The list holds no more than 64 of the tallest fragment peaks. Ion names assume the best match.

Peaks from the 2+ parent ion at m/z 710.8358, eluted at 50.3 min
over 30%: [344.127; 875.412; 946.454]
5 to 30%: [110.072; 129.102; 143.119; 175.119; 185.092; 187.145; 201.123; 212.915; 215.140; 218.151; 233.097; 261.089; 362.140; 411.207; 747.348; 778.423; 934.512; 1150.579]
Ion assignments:
129.10,y1-18
187.15,internal TL-28
201.12,y2-17
215.14,internal TL
218.15,y2
233.10,a2
261.09,b2
344.13,b3-18
362.14,b3
747.35,y7
875.41,y9
946.45,y10
Matches: {"EMTLAGAGLDDEAK": "90%"}
Modifications: none; Calculated mass: 1419.6552 Da; Precursor mass error: +1.3 ppm; Cleavages seen: 6 of 13; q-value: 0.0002; Precursor neutral mass: 1419.657 Da; Order not fixed by the main ion series: E1-M2, G6-A7, G8-E12, A13-K14

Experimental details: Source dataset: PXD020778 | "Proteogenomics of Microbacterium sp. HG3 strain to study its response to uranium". Organism of origin: Microbacterium sp. The sample: strain: HG3. The proteins had been digested by trypsin. The instrument used was Q Exactive HF.